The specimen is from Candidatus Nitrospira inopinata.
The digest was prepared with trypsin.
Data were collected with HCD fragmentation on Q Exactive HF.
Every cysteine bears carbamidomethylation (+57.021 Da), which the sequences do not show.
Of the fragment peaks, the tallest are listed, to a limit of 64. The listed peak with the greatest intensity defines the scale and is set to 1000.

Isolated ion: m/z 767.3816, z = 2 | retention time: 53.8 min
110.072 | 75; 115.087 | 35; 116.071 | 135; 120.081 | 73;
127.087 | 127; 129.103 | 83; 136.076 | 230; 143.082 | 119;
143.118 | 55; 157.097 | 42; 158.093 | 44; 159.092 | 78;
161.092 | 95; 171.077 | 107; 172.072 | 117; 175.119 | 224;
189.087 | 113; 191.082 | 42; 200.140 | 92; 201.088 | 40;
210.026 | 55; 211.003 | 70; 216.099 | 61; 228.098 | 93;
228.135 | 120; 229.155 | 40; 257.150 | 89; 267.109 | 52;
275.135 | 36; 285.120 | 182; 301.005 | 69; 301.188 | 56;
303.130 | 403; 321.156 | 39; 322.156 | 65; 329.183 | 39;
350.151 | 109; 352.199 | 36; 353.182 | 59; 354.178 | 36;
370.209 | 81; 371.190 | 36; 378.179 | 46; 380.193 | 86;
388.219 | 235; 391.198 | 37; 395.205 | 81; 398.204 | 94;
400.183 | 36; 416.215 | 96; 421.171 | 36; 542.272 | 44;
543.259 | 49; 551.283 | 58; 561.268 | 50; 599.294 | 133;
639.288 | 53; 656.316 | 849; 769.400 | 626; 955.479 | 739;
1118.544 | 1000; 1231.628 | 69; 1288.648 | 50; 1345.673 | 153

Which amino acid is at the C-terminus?
Arginine, i.e. R.

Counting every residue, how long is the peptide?
Length: 14 residues.

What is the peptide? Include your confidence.
STGGIYWIGGFGYR [0.99]

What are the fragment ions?
y9 at 1118.544; y6 at 656.316; y8 at 955.479; y7 at 769.400; b4 at 303.130; a5 at 388.219; imm Y at 136.076; y1 at 175.119; b4-H2O at 285.120; y12 at 1345.673; y5 at 599.294; internal GGI at 228.135; b2 at 189.087; internal YW at 350.151; b2-H2O at 171.077; b5 at 416.215; a2 at 161.092; b5-H2O at 398.204; b3-H2O at 228.098; y3 at 395.205; imm W at 159.092; imm F at 120.081; y10 at 1231.628; internal YW-CO at 322.156; internal TGG at 216.099; y6-NH3 at 639.288; b6-H2O at 561.268; y11 at 1288.648; y3-NH3 at 378.179; y1-NH3 at 158.093; y4 at 542.272; y2-NH3 at 321.156; internal TGGI at 329.183; internal GGIY at 391.198; a4 at 275.135